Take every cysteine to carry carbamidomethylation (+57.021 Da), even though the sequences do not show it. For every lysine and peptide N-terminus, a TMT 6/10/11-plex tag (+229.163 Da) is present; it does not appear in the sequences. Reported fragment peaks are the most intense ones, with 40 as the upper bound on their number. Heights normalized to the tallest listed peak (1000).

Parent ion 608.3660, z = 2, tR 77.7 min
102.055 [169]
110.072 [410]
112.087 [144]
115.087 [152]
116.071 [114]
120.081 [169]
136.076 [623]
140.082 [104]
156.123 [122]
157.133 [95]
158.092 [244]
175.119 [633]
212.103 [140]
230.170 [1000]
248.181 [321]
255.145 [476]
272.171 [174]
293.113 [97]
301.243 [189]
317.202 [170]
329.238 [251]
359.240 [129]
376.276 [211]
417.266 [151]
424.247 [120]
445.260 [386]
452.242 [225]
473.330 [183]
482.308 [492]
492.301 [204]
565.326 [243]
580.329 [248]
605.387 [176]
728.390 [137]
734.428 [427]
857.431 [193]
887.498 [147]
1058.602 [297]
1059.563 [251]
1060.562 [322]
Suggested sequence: VYLEPLPR [0.99]
Modified residues: only the fixed ones; Calculated mass: 1214.7226 Da; Mass error: -4.2 ppm; Cleavages seen: 6 of 7; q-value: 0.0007; Protein match: Alpha-2-macroglobulin (A2M, Q7SIH1); Protein's organism: Bos taurus; Measured neutral mass: 1214.717 Da; Specificity: one end was not made by the enzyme; Order not fixed by the main ion series: P5-L6
Annotated peaks:
m/z 230.170: whole tag
m/z 175.119: y1
m/z 136.076: imm. Y
m/z 482.308: y4
m/z 255.145: y2-NH3
m/z 734.428: b4
m/z 329.238: b1
m/z 158.092: y1-NH3
m/z 492.301: b2
m/z 301.243: a1
m/z 605.387: b3
m/z 272.171: y2
m/z 102.055: imm. E
m/z 887.498: y7
m/z 112.087: imm. R-NH3

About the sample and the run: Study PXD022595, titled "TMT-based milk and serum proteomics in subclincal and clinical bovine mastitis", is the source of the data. Species sampled: Bos taurus. BCA protein assay; 35 µg protein reduced (DTT), alkylated (IAA), acetone-precipitated, trypsin-digested; TMT sixplex labelling with pooled internal standard; DDA LC-MS/MS on Q Exactive. Sample conditions: material: serum. The digestion used trypsin. Note that the instrument was Q Exactive.